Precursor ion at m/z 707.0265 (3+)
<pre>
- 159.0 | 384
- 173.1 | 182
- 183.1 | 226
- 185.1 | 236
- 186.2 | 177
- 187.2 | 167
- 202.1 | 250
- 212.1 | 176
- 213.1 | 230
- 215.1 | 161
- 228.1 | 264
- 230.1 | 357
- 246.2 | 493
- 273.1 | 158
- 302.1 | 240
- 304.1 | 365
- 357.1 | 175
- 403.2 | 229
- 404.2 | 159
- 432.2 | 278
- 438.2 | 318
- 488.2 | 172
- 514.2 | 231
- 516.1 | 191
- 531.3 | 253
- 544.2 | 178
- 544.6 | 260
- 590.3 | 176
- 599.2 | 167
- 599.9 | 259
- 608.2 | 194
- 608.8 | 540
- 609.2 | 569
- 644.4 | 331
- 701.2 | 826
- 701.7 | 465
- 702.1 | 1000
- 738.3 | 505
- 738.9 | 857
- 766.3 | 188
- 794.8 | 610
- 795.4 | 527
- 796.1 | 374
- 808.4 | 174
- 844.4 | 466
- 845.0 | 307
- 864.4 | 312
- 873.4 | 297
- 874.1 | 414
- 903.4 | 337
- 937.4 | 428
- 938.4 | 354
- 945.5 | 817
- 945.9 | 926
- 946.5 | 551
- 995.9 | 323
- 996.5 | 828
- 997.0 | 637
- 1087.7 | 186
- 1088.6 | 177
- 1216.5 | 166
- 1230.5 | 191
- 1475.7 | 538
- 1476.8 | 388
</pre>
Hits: {"KTSDVIGSDEGTH(+57.02)FTLQVK": 0.65}
Precursor neutral mass: 2118.058 Da
Peak labels:
mz,ion
159.0,b3++
202.1,a2
212.1,b2-H2O
213.1,b2-NH3
228.1,y2-H2O
230.1,b2
246.2,y2
432.2,b4
514.2,b5-NH3
531.3,b5
544.2,y9++
599.9,y10-H2O++
609.2,y10++
644.4,b6
701.2,prec-H2O+++
738.3,y13++
766.3,b14++
794.8,y14++
808.4,b15-NH3++ or b15-H2O++
844.4,y15++
864.4,b16-H2O++
873.4,b16++
903.4,b9
937.4,b17++
945.9,y17++
996.5,y18++
1087.7,y9
1216.5,y10
1475.7,y13
1476.8,y13 isotope

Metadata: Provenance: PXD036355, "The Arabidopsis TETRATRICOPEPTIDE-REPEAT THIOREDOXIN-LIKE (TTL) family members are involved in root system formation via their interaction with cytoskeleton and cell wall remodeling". Biological source: Arabidopsis thaliana. Sample details: material: seedlings (2-week-old); extract: anti-GFP immunoprecipitate. The peptides result from digestion with trypsin. Instrument for these spectra: Orbitrap Fusion. Fragments were measured at unit resolution, so match them within 0.5 m/z.